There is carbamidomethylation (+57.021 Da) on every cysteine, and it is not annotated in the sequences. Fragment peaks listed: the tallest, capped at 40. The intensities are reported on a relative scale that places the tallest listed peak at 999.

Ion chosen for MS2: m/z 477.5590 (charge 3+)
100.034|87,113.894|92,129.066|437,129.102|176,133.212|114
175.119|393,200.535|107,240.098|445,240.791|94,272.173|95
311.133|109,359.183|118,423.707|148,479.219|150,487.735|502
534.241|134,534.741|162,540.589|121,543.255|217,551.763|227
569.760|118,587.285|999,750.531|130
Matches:
1) EQAQQEEQRER (confidence 99%)
Modified residues: none
Precursor mass error: +0.4 ppm
Intensity explained: 64%
Bond coverage: 6 of 10
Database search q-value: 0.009
Source protein: Transcription factor EB (TFEB, P19484)
Protein positions: 14-24
Order not fixed by the main ion series: E1-Q2, E7-E10
Fragment matches:
  175.119 y1
  359.183 y5(2+)
  423.707 y6(2+)
  487.735 y7(2+)
  551.763 y8(2+)
  587.285 y9(2+)
  479.219 y7-NH3(2+)
  543.255 y8-NH3(2+)
  240.098 b2-H2O
  311.133 b3-H2O

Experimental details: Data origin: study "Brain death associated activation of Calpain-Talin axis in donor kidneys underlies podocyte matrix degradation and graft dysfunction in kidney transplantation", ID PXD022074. Sample source (organism): Homo sapiens. Proteolysis was carried out with trypsin. Measured on Q Exactive HF.